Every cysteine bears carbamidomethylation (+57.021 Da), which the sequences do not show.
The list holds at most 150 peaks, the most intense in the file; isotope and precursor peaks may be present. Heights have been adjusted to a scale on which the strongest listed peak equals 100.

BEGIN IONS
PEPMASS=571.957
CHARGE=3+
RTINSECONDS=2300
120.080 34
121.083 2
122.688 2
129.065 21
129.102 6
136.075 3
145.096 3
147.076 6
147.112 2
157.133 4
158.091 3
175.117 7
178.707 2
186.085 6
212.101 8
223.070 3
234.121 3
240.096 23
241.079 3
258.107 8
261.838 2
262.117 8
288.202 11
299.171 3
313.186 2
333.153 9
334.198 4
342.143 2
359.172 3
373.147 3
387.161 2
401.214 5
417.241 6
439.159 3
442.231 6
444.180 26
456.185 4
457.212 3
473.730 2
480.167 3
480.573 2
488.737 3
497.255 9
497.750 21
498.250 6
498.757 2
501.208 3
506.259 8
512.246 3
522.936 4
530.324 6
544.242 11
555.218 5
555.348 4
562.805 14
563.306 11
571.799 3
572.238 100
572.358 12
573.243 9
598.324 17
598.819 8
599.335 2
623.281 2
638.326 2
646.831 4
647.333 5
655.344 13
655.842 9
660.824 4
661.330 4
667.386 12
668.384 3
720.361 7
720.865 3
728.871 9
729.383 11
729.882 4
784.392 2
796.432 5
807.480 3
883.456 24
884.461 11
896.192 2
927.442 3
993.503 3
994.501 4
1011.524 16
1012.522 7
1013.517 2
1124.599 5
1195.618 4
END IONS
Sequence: EQFNALQSEHLELR
Conf.: confident
Alternatives: none found
Theoretical neutral mass: 1712.8482 Da; Bond coverage: 12 of 13; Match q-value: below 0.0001; Protein match: ANK_REP_REGION domain-containing protein (CELE_F22G12.4, O45398); Precursor neutral mass: 1712.849 Da; Residues whose order the peaks leave open: E1-Q2
Annotation: 175.117: y_1+, 288.202: y_2+, 417.241: y_3+, 530.324: y_4+, 667.386: y_5+, 334.198: y_5++, 796.432: y_6+, 883.456: y_7+, 442.231: y_7++, 1011.524: y_8+, 506.259: y_8++, 1124.599: y_9+, 562.805: y_9++, 1195.618: y_10+, 598.324: y_10++, 655.344: y_11++, 728.871: y_12++, 258.107: b_2+, 158.091: y_1-NH3+, 993.503: y_8-H2O+, 994.501: y_8-NH3+, 497.255: y_8-H2O++, 497.750: y_8-NH3++, 646.831: y_11-NH3++, 720.361: y_12-NH3++, 784.392: y_13-NH3++, 240.096: b_2-H2O+, 241.079: b_2-NH3+, 387.161: b_3-H2O+, 501.208: b_4-H2O+, 186.085: int. NA, 234.121: int. FN-CO, 262.117: int. FN, 299.171: int. NAL, 313.186: int. ALQ, 333.153: int. FNA, 120.080: imm F, 121.083: imm F 13C, 498.250: y_8-NH3++ 13C, 563.306: y_9++ 13C, 647.333: y_11-NH3++ 13C, 655.842: y_11++ 13C, 668.384: y_5+ 13C, 720.865: y_12-NH3++ 13C, 884.461: y_7+ 13C, 1012.522: y_8+ 13C, 1013.517: y_8+ 13C2

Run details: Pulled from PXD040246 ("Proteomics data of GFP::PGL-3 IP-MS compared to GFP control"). Derived from Caenorhabditis elegans. Sample conditions: material: embryos; treatment: heat stress (26 °C); extract: GFP-Trap immunoprecipitation. Digestion: trypsin. Fragment spectra were generated by HCD and measured on Orbitrap Exploris 480.